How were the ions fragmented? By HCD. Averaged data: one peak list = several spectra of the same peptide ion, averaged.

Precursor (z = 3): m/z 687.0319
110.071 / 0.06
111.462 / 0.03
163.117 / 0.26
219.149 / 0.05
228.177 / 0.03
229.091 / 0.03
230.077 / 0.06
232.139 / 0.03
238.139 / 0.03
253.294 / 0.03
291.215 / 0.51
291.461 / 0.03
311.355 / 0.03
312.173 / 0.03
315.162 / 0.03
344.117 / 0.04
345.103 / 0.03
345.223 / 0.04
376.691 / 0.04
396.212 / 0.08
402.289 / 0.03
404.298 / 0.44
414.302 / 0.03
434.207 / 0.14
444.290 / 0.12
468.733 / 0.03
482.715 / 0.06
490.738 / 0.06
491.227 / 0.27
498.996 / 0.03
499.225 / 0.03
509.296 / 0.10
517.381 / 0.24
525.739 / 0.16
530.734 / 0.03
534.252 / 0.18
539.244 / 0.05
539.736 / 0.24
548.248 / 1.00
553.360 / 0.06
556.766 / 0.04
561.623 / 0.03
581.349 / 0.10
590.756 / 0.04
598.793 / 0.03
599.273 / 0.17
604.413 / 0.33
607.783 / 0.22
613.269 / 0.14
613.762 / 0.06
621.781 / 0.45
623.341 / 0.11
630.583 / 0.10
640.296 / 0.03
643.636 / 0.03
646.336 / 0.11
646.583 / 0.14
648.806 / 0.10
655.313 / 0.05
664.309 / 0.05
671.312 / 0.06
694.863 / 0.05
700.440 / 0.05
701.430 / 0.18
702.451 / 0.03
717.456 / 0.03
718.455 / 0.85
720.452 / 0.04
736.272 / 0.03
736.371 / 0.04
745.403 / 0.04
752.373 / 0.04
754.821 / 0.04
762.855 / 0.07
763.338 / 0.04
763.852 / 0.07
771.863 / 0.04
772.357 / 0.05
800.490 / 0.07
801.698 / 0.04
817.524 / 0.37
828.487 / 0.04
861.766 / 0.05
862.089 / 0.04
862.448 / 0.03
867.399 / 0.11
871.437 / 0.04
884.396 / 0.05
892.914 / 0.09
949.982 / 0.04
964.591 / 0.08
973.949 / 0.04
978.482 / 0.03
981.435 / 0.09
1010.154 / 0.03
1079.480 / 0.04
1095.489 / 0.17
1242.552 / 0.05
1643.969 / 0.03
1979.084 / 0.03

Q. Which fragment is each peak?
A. b8^2 (548.248), y5 (718.455), y1 (291.215), b9^2 (621.781), y2 (404.298), y6 (817.524), y4 (604.413), b7^2 (491.227), y3 (517.381), b8-NH3^2 (539.736), y5-NH3 (701.430), b8 (1095.489), b9-NH3^2 (613.269), b6^2 (434.207), b6 (867.399), b4 (623.341), b3 (509.296), b7 (981.435), b2 (396.212), y7 (964.591), y6-NH3 (800.490), b12-NH3^2 iso1 (763.852), b12-H2O^2 (762.855), internal-DN (230.077), b10^2 (671.312), immonium H (110.071), b9-NH3^2 iso1 (613.762), b7-NH3^2 (482.715), b8-H2O^2 (539.244), y5-H2O (700.440), b12^2 iso1 (772.357), b9 (1242.552), b5 (752.373), b5^2 (376.691), b12-NH3^2 (763.338), internal-DNN (344.117), b12^2 (771.863), internal-NSL (315.162), internal-NN (229.091), b4^2 (312.173)

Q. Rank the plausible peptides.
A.
- [iTRAQ4plex]-NHLNEDNNFVNSLIK[iTRAQ4plex]: almost certain, 99%

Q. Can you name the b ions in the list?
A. b2, b3, b4, b5, b6, b7, b8, b9, b10 and b12.

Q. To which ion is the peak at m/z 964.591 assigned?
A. Ion y7 is the peak at m/z 964.591: the last 7 residues (FVNSLIK), charge 1+.

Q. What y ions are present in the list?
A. y1, y2, y3, y4, y5, y6 and y7.